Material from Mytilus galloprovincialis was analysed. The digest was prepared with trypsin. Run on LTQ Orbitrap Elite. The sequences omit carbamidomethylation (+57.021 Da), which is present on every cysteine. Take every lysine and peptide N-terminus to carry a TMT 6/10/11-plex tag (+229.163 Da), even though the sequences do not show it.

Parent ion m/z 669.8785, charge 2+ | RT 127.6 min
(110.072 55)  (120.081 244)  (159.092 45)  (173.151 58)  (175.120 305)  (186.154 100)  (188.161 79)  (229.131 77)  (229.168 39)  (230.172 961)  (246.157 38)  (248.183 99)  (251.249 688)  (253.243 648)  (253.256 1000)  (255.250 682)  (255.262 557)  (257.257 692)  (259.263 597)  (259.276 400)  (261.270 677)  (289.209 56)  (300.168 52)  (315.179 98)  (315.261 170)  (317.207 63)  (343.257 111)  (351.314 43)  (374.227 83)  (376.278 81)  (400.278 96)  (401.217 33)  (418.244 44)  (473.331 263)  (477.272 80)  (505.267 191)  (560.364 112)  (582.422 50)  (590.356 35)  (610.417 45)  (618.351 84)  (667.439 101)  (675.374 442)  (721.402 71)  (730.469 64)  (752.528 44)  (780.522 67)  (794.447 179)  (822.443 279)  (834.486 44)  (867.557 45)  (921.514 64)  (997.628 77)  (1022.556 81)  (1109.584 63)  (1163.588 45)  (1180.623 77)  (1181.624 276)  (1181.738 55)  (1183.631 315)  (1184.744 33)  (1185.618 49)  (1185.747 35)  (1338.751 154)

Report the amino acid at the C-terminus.
Arginine, symbol R.

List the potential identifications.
{"SGMLGFVTAAR": 0.99}

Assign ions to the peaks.
230.172	intact tag
675.374	b5
175.120	y1
822.443	b6
120.081	imm F
505.267	b3
794.447	a6
1338.751	parent
618.351	b4
374.227	b2
1022.556	b8
477.272	a3
229.131	y2-NH3
721.402	y7
921.514	b7
317.207	b1
289.209	a1
300.168	y3-NH3
418.244	y4
834.486	y8
246.157	y2
590.356	a4
401.217	y4-NH3

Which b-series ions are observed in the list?
b1, b2, b3, b4, b5, b6, b7 and b8.

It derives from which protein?
Uncharacterized protein (MGAL_10B076943, A0A8B6DNQ8), residues 868 to 878.

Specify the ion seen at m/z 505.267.
m/z 505.267 corresponds to b3, i.e. the first 3 residues (SGM), charge 1+.

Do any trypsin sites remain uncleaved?
No.